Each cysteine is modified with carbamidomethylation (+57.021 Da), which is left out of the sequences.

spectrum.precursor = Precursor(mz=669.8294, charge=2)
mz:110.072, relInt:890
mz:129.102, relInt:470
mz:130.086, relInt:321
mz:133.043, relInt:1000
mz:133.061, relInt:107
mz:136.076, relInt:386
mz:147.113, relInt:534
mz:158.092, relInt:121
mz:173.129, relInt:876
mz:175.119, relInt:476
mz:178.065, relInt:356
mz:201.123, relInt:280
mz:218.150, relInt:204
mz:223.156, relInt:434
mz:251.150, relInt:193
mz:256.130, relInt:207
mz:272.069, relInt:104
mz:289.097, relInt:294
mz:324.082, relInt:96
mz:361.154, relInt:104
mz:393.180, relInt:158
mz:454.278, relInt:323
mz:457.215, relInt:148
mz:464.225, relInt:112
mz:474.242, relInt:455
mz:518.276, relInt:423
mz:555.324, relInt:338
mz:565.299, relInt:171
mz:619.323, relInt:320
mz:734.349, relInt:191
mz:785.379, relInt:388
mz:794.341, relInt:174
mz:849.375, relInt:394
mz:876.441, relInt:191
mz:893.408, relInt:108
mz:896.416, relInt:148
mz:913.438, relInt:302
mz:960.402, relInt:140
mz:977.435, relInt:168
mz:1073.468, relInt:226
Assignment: HIM[Oxidation]QFTPSYAK - 0.90
Mods: oxidation on M3
Chemical formula: C61H91N15O17S
Precursor mass error: +0.3 ppm
Neutral mass: 1337.644 Da
Order not shown by the fragments: H1-I2, M3-T6, P7-Y9
Identified fragments:
- 110.072: Imm-H
- 129.102: y1-H2O
- 130.086: y1-NH3
- 136.076: Imm-Y
- 147.113: y1
- 201.123: y2-NH3
- 218.150: y2
- 223.156: a2
- 251.150: b2
- 565.299: y5

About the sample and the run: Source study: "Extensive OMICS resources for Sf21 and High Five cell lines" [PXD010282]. Species listed for the study: Spodoptera frugiperda and Trichoplusia ni. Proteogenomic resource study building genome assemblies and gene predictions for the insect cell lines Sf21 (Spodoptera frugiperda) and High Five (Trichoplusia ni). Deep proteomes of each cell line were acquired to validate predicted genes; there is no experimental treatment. Conditions of this sample: strain: Sf21; material: cells; extract: tryptic peptides, high pH reversed-phase prefractionated; method: MaxQuant Andromeda peak list, HCD FTMS. The proteins had been digested by trypsin. Multiply charged fragments may be listed at their singly charged m/z, since the data were charge-deconvoluted.